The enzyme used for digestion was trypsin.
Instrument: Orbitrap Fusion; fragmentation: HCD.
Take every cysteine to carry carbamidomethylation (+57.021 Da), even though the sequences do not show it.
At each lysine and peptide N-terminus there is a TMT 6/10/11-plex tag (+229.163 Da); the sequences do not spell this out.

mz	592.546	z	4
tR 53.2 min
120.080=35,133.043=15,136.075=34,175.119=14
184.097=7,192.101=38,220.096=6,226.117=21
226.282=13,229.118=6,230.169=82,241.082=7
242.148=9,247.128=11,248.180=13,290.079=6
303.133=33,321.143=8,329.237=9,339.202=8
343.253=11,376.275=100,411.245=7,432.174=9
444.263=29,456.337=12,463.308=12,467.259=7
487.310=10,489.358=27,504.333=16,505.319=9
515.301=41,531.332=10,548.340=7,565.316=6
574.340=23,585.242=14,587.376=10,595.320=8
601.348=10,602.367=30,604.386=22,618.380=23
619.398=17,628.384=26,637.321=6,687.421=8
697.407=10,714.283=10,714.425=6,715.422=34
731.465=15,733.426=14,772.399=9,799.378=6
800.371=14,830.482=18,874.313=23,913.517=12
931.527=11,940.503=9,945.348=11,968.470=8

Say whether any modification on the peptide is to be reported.
The answer is no.

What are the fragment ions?
y1	175.119
y4	585.242
y5	714.283
y6	874.313
y7	945.348
b1	329.237
b2	444.263
b3	515.301
b4	628.384
b5	715.422
b5-H2O	697.407
a3	487.310
a5	687.421
int. PQL	339.202
int. PQLQ	467.259
int. PQLQQ	595.320
imm. C(cam)	133.043
imm. Y	136.075
cleaved tag	230.169

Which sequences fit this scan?
VDALSPQLQQLACECYSR, almost certain, 99%